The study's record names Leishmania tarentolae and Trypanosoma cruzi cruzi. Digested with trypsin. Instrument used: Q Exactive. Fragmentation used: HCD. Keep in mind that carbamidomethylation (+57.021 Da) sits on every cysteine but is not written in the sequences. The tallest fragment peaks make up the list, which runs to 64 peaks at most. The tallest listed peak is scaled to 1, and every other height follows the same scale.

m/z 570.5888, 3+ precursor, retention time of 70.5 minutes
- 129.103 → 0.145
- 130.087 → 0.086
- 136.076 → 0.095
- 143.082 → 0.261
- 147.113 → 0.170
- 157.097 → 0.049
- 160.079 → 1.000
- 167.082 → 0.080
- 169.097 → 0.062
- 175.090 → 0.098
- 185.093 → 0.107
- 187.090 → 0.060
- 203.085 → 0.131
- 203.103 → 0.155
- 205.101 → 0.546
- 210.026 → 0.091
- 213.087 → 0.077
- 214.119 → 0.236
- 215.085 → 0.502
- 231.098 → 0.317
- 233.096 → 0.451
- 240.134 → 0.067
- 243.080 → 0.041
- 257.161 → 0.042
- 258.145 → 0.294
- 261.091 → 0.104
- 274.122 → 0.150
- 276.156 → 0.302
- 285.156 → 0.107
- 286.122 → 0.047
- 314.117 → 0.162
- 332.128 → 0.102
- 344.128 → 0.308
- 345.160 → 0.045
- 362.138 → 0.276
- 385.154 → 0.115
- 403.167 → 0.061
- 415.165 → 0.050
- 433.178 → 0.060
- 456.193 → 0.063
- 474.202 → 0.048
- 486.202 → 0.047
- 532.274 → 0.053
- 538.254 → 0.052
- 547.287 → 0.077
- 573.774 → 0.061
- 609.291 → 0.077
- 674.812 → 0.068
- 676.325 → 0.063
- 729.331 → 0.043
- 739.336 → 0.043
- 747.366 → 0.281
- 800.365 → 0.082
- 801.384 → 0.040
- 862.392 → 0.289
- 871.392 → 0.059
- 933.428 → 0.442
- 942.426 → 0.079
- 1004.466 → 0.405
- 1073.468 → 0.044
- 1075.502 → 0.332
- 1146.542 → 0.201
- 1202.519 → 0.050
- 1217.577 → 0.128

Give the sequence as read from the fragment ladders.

The precursor m/z of 570.5888 at charge 3+ translates to a neutral mass of 1708.745 Da.

y ions in order from the C-terminus, measured from water plus a proton (19.018):
y1 147.113: +128.095 = K
y2 276.156: +129.043 = E
y4 547.287: +271.131 = tentatively D + R, order unknown
y5 676.325: +129.038 = E
y6 747.366: +71.041 = A
y7 862.392: +115.026 = D
y8 933.428: +71.036 = A
y9 1004.466: +71.038 = A
y10 1075.502: +71.036 = A
y11 1146.542: +71.040 = A
y12 1217.577: +71.035 = A
End of the y ladder to MH+: 492.17 = a stretch that the mass alone does not identify

Beginning at a proton (1.007), read the b ions from the N-terminus:
b2 233.096: +232.089 = tentatively M + T, order unknown
b3 362.138: +129.042 = E

Joining the ladders at b 362.138 and y 1217.577: 131.04 = M

So far the sequence reads (232.089 Da)EMAAAAADAE(271.131 Da)EK, with masses in place of the unread parts.

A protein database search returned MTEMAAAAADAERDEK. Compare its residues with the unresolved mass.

232.089 = MT (calculated 232.088)
271.131 = RD (calculated 271.128)
Its calculated mass is 1708.740 Da, and the precursor gives 1708.745.

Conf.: confident, 99%
Ion assignments:
* 205.101 = a2
* 215.085 = b2-H2O
* 233.096 = b2
* 933.428 = y8
* 1004.466 = y9
* 1075.502 = y10
* 231.098 = TE internal
* 344.128 = b3-H2O
* 276.156 = y2
* 258.145 = y2-H2O
* 862.392 = y7
* 747.366 = y6
* 362.138 = b3
* 143.082 = AA internal
* 214.119 = AAA internal
* 1146.542 = y11
* 147.113 = y1
* 314.117 = EMA-H2O internal
* 203.103 = TE-CO internal
* 274.122 = MAA internal
* 129.103 = y1-H2O
* 203.085 = MA internal
* 1217.577 = y12
* 285.156 = AAAA internal
* 261.091 = EM internal
* 332.128 = EMA internal
* 175.090 = MA-CO internal
* 130.087 = y1-NH3
* 609.291 = y12(2+)
* 213.087 = TE-H2O internal
* 547.287 = y4
* 674.812 = y13(2+)
* 676.325 = y5
* 573.774 = y11(2+)
* 403.167 = EMAA internal
* 187.090 = y3-H2O(2+)
* 433.178 = TEMA internal
* 538.254 = y10(2+)
* 345.160 = MAAA internal
* 739.336 = y14(2+)
* 243.080 = EM-H2O internal